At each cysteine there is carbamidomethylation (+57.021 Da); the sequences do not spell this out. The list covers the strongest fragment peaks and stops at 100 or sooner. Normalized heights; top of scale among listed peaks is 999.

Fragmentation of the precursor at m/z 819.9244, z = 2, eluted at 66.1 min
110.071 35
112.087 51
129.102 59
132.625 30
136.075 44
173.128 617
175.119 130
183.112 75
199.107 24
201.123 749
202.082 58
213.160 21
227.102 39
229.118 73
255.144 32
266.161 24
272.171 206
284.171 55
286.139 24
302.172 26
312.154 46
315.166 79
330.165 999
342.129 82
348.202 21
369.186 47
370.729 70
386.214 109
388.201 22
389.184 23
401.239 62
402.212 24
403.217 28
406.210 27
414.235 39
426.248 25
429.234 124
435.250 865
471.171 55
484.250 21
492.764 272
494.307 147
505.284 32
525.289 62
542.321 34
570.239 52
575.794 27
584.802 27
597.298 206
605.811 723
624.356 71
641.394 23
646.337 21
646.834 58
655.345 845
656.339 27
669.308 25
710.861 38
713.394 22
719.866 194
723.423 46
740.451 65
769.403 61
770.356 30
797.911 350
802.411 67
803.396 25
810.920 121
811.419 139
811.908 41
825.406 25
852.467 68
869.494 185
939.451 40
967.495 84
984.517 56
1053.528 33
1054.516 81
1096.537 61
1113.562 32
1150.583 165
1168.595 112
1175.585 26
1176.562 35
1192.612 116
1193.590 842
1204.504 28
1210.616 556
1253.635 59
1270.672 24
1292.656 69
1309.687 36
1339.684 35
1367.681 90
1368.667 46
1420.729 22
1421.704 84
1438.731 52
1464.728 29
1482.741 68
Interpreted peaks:
- y1 +R, 175.119
- y2 +P, 272.171
- y3 +N, 386.214
- y6 +VVR, 740.451
- y7 +E, 869.494
- y7^2, 435.250
- y8 +D, 984.517
- y8^2, 492.764
- y9 +E, 1113.562
- y10 +P, 1210.616
- y10^2, 605.811
- y11 +V, 1309.687
- y11^2, 655.345
- y12 +E, 1438.731
- y12^2, 719.866
- y13^2 +V, 769.403
- b2 +TV, 201.123
- b3 +E, 330.165
- b4 +V, 429.234
- b7 +PED, 770.356
- b11, 1253.635
- b12 +N, 1367.681
- b13 +P, 1464.728
- y2-NH3, 255.144
- y3-NH3, 369.186
- y4-NH3, 525.289
- y5-NH3, 624.356
- y6-NH3, 723.423
- y7-NH3, 852.467
- y7-H2O^2, 426.248
- y8-NH3, 967.495
- y8-NH3^2, 484.250
- y9-NH3, 1096.537
- y10-H2O, 1192.612
- y10-NH3, 1193.590
- y10-NH3^2, 597.298
- y11-NH3, 1292.656
- y11-H2O^2, 646.337
- y11-NH3^2, 646.834
- y12-NH3, 1421.704
- y12-H2O^2, 710.861
- b2-H2O, 183.112
- b3-H2O, 312.154
- a2, 173.128
- a3, 302.172
- a4, 401.239
- a12, 1339.684
- precursor-H2O^2, 810.920
- int(PE-CO), 199.107
- int(PE), 227.102
- int(VE), 229.118
- int(PED), 342.129
- int(PEDE), 471.171
- int(PEDEV), 570.239
- int(PEDEVV), 669.308
- imm R-NH3, 112.087
- precursor-H2O^2 iso1, 811.419
First choice: TVEVPEDEVVRNPR
Probability correct: 0.99
PTMs: none
Precursor mass error: -1.9 ppm
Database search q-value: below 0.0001
Source protein: Protein LYRIC (Mtdh, Q80WJ7)
Precursor neutral mass: 1637.834 Da
Order not fixed by the main ion series: V9-R11

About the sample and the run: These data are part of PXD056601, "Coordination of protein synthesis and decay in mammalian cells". Sample organism: Mus musculus. The peptides result from digestion with trypsin. MS/MS on Orbitrap Exploris 480, fragmentation by HCD.